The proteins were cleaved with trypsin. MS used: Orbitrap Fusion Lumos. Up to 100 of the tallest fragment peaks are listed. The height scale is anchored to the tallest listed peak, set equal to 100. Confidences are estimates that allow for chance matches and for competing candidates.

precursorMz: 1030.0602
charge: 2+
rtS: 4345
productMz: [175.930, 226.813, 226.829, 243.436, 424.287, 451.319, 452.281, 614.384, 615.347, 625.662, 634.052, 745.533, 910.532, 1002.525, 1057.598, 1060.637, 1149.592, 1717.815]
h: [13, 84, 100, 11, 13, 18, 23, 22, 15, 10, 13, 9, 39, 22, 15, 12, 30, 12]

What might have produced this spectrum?
[TMTpro]-FYTGTQFPAQYK[TMTpro]
P(correct): 99%
Runners-up: none in contention

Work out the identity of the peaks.
a1: 424.287
y1: 451.319
b1: 452.281
y2: 614.384
b2: 615.347
y5: 910.532
b6: 1002.525
y6: 1057.598
b7: 1149.592

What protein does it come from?
L-sorbosone dehydrogenase (sndH, Q6MP75), residues 266 to 277.

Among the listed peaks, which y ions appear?
y1, y2, y5 and y6.

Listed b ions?
b1, b2, b6 and b7.

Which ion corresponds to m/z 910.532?
m/z 910.532 represents y5, namely the last 5 residues (PAQYK), charge 1+.